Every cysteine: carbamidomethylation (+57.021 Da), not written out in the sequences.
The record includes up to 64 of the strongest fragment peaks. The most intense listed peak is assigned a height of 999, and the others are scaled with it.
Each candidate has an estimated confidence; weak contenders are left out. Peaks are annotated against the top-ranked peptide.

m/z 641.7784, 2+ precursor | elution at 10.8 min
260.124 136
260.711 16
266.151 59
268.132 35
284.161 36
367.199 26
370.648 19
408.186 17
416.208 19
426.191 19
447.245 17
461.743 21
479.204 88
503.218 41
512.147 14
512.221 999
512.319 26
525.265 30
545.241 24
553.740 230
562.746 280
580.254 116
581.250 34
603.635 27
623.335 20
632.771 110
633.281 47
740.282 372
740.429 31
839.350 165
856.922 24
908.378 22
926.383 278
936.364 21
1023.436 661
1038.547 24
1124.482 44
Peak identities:
ion	m/z
y4	479.204
y5 +T	580.254
y6 +C	740.282
y6²⁺	370.648
y7 +V	839.350
y8 +S	926.383
y9 +P	1023.436
y9²⁺	512.221
y10 +T	1124.482
y10²⁺	562.746
b3 +SAT	260.124
y8-H2O	908.378
y9-H2O²⁺	503.218
y10-H2O²⁺	553.740
b6-H2O	525.265
parent-H2O²⁺	632.771
internal PSV-H2O	266.151
internal PSV	284.161
internal PSVCT	545.241
Likeliest peptide: SATPSVCTGCSR (prob. 99%)
Mods: only the fixed ones | Molecular formula: C48H83N17O20S2 | Theoretical neutral mass: 1281.5442 Da | Matched intensity: 89% | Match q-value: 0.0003 | Neutral mass: 1281.542 Da | Cleavage: one end was not made by the enzyme | Order not fixed by the main ion series: S1-A2, G9-R12

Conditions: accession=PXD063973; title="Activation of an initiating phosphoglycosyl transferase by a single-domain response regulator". The sample was prepared from Myxococcus xanthus DK 1622. Sample conditions: strain: DK1622 background; material: cells. For digestion, trypsin was used. Note that the data were acquired on Orbitrap Exploris 480 with HCD fragmentation.